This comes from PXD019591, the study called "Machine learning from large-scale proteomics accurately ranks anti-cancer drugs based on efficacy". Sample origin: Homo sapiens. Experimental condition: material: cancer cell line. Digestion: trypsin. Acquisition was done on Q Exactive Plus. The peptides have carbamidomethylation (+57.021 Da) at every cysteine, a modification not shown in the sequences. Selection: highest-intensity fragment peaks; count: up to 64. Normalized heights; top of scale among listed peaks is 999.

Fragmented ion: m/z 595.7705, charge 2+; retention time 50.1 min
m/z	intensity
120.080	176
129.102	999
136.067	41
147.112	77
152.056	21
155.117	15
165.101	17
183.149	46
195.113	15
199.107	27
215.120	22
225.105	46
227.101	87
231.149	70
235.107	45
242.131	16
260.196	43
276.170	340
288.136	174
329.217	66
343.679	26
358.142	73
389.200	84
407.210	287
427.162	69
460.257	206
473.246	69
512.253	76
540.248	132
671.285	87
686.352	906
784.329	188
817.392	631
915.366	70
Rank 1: FKMPEMS(+79.97)IK
Probability correct: 0.99
Molecular formula: C50H84N11O16PS2; Calculated mass: 1189.5277 Da; Precursor error: -1.0 ppm; Bond coverage: 4 of 8; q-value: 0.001; Species: Homo sapiens; Stretches of unproven order: F1-K2, P4-S7
Ion assignments: Imm-F (120.080) | y1-H2O (129.102) | y1 (147.112) | internal PE-CO (199.107) | internal PE (227.101) | y2 (260.196) | b2 (276.170) | y3-H3PO4 (329.217) | y6-H3PO4^2 (343.679) | internal MPE (358.142) | b3-H2O (389.200) | b3 (407.210) | y4-H3PO4 (460.257) | y8-H3PO4^2 (473.246) | y6-H3PO4 (686.352) | y6 (784.329) | y7-H3PO4 (817.392) | y7 (915.366)